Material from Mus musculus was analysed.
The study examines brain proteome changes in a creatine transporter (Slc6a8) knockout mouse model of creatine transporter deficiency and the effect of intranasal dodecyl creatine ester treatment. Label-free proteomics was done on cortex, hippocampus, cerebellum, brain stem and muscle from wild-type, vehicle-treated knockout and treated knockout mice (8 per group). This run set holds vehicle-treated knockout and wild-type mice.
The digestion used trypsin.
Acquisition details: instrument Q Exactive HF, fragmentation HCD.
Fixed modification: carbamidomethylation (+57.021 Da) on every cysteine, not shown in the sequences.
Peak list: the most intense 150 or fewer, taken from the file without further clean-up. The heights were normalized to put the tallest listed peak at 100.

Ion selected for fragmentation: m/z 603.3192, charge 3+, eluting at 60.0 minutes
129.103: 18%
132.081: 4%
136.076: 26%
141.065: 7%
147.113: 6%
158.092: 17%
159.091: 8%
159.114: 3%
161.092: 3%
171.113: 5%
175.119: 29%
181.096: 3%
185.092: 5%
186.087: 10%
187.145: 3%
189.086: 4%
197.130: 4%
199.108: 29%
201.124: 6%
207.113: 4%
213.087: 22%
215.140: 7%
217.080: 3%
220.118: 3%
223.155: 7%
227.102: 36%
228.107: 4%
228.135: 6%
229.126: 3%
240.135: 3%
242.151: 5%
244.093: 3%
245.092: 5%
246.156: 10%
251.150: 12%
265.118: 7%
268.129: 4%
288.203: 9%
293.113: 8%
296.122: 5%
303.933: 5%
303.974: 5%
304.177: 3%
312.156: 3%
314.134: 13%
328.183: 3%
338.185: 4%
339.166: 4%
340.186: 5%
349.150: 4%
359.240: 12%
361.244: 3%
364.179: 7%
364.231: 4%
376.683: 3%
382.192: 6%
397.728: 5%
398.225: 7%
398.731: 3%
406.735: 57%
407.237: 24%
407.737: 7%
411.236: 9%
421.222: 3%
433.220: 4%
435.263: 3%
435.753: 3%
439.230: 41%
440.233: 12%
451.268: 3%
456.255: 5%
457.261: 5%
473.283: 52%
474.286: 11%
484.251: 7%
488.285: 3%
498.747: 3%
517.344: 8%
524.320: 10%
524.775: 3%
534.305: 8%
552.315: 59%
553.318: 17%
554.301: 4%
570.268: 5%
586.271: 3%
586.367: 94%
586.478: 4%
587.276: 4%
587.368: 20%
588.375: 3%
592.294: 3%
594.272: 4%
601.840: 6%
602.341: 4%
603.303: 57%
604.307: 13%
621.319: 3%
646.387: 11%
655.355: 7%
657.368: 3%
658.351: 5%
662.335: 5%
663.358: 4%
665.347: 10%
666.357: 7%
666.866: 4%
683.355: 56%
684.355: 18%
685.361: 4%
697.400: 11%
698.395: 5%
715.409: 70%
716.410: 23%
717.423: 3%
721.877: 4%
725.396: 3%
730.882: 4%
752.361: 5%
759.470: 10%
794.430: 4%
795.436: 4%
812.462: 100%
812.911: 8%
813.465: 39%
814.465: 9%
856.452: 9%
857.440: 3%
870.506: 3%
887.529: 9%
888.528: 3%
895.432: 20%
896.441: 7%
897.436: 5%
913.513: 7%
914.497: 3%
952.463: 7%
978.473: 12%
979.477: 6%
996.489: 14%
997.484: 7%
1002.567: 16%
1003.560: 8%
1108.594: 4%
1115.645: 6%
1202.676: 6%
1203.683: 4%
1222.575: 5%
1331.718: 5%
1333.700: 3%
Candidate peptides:
- TSIHIMPDTPEINLAR (prob. 99%)
PTMs: none
Calculated monoisotopic mass: 1806.9298 Da
Mass error: +3.3 ppm
Cleavages seen: 12 of 15
Order not fixed by the main ion series: T1-S2, I3-H4, P7-D8
Fragment annotation: y1-17 at 158.092 | a2 at 161.092 | internal TP-28 at 171.113 | y1 at 175.119 | internal TP-18 at 181.096 | internal PD-28 at 185.092 | b2 at 189.086 | internal TP at 199.108 | internal SI at 201.124 | internal PD at 213.087 | internal DT at 217.080 | b4^2+ at 220.118 | internal IH-28 at 223.155 | internal PE at 227.102 | internal PE 13C at 228.107 | internal IN at 228.135 | y2-17 at 229.126 | y2 at 246.156 | internal IH at 251.150 | internal PDT-18 at 296.122 | internal PDT at 314.134 | internal PEI at 340.186 | y3 at 359.240 | internal IHI at 364.231 | internal HIM at 382.192 | y7-18^2+ at 397.728 | y7-17^2+ at 398.225 | y7^2+ at 406.735 | y7^2+ 13C at 407.237 | y7^2+ 13C2 at 407.737 | a4 at 411.236 | b4-18 at 421.222 | b4 at 439.230 | b4 13C at 440.233 | internal SIHI at 451.268 | y4-17 at 456.255 | y4 at 473.283 | y4 13C at 474.286 | b9^2+ at 498.747 | a5 at 524.320 | b5-18 at 534.305 | b5 at 552.315 | b5 13C at 553.318 | y5 at 586.367 | y5 13C at 587.368 | y5 13C2 at 588.375 | a6 at 655.355 | b6-18 at 665.347 | b6 at 683.355 | b6 13C at 684.355 | b6 13C2 at 685.361 | y6-18 at 697.400 | y6 at 715.409 | y6 13C at 716.410 | y7-17 at 795.436 | y7 at 812.462 | y7 13C at 813.465 | y7 13C2 at 814.465 | b8 at 895.432 | b8 13C at 896.441 | y8 at 913.513 | b9-18 at 978.473 | b9-18 13C at 979.477 | b9 at 996.489 | b9 13C at 997.484 | b11 at 1222.575
Further peaks fit a co-eluting peptide: NAYEESLDQLETLKR (3+), giving b2 at 186.087 | b3 at 349.150 | y4 at 517.344 | y5 at 646.387 | y6 at 759.470 | y7 at 887.529 | y9 at 1115.645 | y10 at 1202.676 | y11 at 1331.718